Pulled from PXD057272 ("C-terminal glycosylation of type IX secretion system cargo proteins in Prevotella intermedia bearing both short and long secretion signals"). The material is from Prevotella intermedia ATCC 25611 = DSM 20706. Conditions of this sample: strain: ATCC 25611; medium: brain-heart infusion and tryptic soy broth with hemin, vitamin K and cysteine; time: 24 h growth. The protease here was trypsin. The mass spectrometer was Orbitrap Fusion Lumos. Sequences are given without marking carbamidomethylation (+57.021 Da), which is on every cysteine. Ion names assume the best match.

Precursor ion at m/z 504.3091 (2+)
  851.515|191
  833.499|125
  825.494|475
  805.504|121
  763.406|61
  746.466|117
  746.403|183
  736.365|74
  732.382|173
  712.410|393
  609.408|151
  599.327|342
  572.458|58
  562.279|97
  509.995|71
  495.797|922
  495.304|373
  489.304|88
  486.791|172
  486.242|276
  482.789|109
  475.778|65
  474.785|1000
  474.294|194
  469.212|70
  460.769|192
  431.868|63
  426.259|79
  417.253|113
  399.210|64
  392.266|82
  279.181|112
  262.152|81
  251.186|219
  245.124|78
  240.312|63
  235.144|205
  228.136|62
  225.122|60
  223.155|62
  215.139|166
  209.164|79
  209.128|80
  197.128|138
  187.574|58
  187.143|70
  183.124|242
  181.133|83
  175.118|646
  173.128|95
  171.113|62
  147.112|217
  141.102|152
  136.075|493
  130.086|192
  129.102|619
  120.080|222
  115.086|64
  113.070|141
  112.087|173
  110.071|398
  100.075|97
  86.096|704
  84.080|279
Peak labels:
175.118: y1 +R
262.152: y2 +S
399.210: y3 +H
486.242: y4 +S
599.327: y5 +L
712.410: y6 +I
825.494: y7 +I
183.124: b1 +(+26)-R
609.408: b5
746.466: b6 +H
833.499: b7 +S
417.253: b7^2+
245.124: y2-17
469.212: y4-17
279.181: b2-17
392.266: b3-17
805.504: a7
495.304: precursor-18^2+
495.797: precursor-17^2+
86.096: Imm-L/I
110.071: Imm-H
112.087: Imm-R-17
Top hit: (+26)-RIILSHSR [0.90]
Modifications: an acetaldehyde adduct on the N-terminus; Calculated mass: 1006.6036 Da; Mass error: +0.0 ppm; Intensity explained: 47%; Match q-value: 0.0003; Order not shown by the fragments: none